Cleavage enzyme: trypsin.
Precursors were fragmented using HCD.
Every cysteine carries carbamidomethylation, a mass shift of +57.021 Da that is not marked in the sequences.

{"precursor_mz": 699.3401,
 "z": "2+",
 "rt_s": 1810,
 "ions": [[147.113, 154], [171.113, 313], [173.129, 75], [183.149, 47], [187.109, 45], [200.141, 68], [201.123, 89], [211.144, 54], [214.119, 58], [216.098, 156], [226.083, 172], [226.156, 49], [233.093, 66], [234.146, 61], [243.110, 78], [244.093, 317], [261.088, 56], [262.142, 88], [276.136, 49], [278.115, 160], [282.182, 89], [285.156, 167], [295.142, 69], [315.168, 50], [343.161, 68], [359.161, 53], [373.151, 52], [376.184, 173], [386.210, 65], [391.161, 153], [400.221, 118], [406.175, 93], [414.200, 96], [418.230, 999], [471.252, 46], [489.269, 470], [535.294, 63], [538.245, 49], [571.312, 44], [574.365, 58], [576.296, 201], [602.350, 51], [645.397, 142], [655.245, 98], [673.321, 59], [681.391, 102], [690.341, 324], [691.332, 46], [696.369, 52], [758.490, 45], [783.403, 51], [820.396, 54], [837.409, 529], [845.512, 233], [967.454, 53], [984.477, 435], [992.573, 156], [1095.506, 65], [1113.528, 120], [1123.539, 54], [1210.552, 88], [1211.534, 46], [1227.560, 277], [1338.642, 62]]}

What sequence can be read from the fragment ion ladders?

The precursor's neutral mass is 1396.666 Da, given m/z 699.3401 and charge 2+.

y-ion series, C-terminus onward, starting at 19.018 (water plus a proton):
y1 147.113: +128.095 = K
y2 262.142: +115.029 = D
y3 376.184: +114.042 = N
y4 489.269: +113.085 = L/I
y5 576.296: +87.027 = S
y6 690.341: +114.045 = N
y7 837.409: +147.068 = F
y8 984.477: +147.068 = F
y9 1113.528: +129.051 = E
y10 1227.560: +114.032 = N
How far from the last y ion to MH+? 170.11 = perhaps A + V, or G + L/I (order unknown)

b ladder as read from the N-terminus, with a proton (1.007) as the base:
b2 171.113: +170.106 = perhaps A + V, or G + L/I (order unknown)
b3 285.156: +114.043 = N
b4 414.200: +129.044 = E

Reading, N- to C-terminus: [170.106 Da]NEFFNSLNDK (unresolved stretches are given as masses). I and L are not distinguished.

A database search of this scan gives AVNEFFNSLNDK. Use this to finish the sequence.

AV weighs 170.106, for the gap of 170.106.
The peptide's calculated mass is 1396.662 Da.

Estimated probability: 99%
Assigned peaks: 147.11 -> y1 | 171.11 -> b2 | 173.13 -> internal SL-CO | 201.12 -> internal SL | 214.12 -> internal VN | 216.10 -> internal NE-CO | 226.08 -> internal NE-H2O | 244.09 -> internal NE | 262.14 -> y2 | 285.16 -> b3 | 295.14 -> internal FF | 315.17 -> internal NSL | 343.16 -> internal VNE | 359.16 -> y3-NH3 | 373.15 -> internal NEF-H2O | 376.18 -> y3 | 391.16 -> internal NEF | 414.20 -> b4 | 471.25 -> y4-H2O | 489.27 -> y4 | 576.30 -> y5 | 673.32 -> y6-NH3 | 690.34 -> y6 | 820.40 -> y7-NH3 | 837.41 -> y7 | 967.45 -> y8-NH3 | 984.48 -> y8 | 1095.51 -> y9-H2O | 1113.53 -> y9 | 1210.55 -> y10-NH3 | 1227.56 -> y10
Probably mixed in: YNQFSLATQVVK (2+, m/z 699.38): 278.12 -> b2 | 406.18 -> b3 | 645.40 -> y6 | 845.51 -> y8 | 992.57 -> y9